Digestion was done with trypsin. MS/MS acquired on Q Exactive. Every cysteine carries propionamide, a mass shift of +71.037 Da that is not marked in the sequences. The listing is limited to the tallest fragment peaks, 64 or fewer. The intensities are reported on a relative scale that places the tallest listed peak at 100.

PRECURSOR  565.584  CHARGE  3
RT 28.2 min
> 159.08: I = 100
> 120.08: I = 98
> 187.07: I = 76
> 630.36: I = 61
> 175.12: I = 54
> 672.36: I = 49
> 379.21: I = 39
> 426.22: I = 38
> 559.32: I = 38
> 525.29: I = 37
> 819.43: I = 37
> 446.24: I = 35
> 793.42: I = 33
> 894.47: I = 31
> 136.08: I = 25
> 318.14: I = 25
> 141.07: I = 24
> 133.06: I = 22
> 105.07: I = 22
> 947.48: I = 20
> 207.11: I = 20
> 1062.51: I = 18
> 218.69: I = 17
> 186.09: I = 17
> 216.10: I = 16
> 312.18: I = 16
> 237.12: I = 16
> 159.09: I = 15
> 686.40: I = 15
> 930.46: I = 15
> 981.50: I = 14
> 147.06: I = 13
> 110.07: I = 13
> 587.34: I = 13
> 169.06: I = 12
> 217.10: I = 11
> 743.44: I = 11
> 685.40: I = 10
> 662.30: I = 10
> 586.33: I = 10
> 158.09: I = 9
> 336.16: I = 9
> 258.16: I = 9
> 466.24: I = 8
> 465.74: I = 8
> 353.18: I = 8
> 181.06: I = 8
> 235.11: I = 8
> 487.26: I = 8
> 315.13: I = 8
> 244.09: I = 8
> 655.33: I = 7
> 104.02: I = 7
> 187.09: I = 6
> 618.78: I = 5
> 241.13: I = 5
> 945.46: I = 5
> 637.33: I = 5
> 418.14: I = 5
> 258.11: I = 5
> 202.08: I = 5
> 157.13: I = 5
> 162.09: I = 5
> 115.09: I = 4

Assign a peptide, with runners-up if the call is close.
  DAANSCDQFFVNHR (0.99)

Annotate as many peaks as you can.
110.07 → imm(H)
120.08 → imm(F)
158.09 → y1-NH3
159.08 → a2
169.06 → b2-H2O
175.12 → y1
186.09 → AN internal
187.07 → b2
187.09 → AN internal iso1
202.08 → NS internal
216.10 → DQ-CO internal
244.09 → DQ internal
258.11 → b3
418.14 → CDQ internal
426.22 → y3
525.29 → y4
618.78 → y9^2+
655.33 → y5-NH3
662.30 → y10^2+
672.36 → y5
819.43 → y6
930.46 → y7-NH3
947.48 → y7
1062.51 → y8
Another precursor seems to contribute: FSTYAIAAER [z=2] - b2 235.11, b3 336.16, y4 446.24, y5 559.32, y6 630.36, y7 793.42, y8 894.47, y9 981.50